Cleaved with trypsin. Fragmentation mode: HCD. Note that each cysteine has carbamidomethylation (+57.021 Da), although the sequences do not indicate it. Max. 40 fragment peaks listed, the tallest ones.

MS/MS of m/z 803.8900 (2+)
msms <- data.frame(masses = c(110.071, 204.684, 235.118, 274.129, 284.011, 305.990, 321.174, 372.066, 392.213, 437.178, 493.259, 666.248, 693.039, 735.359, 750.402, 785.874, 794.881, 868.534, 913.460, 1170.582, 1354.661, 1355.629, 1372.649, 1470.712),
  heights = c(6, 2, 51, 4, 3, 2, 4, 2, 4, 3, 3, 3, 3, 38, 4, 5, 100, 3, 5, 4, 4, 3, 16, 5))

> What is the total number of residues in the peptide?
It has 15 residues.

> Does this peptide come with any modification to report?
Nope.

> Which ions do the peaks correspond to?
321.174  y3 +SSK
392.213  y4 +A
493.259  y5 +T
750.402  y8 +SGL
913.460  y9 +Y
1170.582  y11 +EK
1372.649  y13 +SD
735.359  y14²⁺ +P
235.118  b2 +HP
437.178  b4 +SD
1354.661  y13-H2O
1355.629  b13-H2O
794.881  precursor-H2O²⁺
110.071  imm H

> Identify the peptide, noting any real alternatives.
HPSDEKYSGLTASSK
Confidence in the match: 0.99
Alternatives: n/a